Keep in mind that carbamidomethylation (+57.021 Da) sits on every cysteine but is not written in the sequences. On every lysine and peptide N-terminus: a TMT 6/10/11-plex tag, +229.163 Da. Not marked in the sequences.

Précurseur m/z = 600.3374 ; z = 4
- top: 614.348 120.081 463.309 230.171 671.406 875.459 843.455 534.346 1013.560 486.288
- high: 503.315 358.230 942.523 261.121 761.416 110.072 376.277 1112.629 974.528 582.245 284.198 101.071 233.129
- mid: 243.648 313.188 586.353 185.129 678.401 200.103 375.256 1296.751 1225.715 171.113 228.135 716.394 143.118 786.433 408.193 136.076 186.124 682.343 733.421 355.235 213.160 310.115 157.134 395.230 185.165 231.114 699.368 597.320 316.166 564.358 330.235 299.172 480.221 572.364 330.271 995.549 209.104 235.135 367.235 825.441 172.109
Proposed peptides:
1) QQQFNVQALVAVGDHASK | very strong, 99%
PTMs: only the fixed ones
Chemical formula: C100[13C]8H174N28[15N]2O31
Matched intensity: 80%
Bond coverage: 17 of 17
Organism: Homo sapiens
Observed mass: 2397.320 Da
Annotated peaks: imm Q (101.071), imm H (110.072), imm F (120.081), int(VA-CO) (143.118), int(AL-CO) (157.134), int(VA) (171.113), int(QA-CO) (172.109), int(AL) (185.129), int(LV-CO) (185.165), int(QA) (200.103), int(HA) (209.104), int(LV) (213.160), int(VQ) (228.135), whole tag (230.171), int(ALV) (284.198), int(VQA) (299.172), int(GDH) (310.115), int(QAL) (313.188), a1 (330.235), int(ALVA) (355.235), b1 (358.230), y1 (376.277), y2 (463.309), b2 (486.288), y3 (534.346), a3 (586.353), b3-NH3 (597.320), b3 (614.348), y4 (671.406), a4 (733.421), b4 (761.416), y5 (786.433), y6-H2O (825.441), y6 (843.455), b5 (875.459), y7 (942.523), b6 (974.528), y8-H2O (995.549), y8 (1013.560), y9 (1112.629), y10 (1225.715), y11 (1296.751)

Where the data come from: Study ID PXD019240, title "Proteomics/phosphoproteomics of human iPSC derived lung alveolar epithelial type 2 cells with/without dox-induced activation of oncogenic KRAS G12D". Sample species: Homo sapiens. Sample details: strain: iPSC line with NKX2-1 GFP and SFTPC tdTomato reporters; material: iPSC-derived alveolar epithelial type 2 cells; genotype: doxycycline-inducible KRAS G12D in AAVS1; extract: whole proteome; tmt mix: doxycycline vs vehicle. The proteins were cleaved with trypsin. These spectra were measured on Q Exactive HF-X. Fragment m/z values are singly charged equivalents where a charge could be assigned, and as recorded otherwise.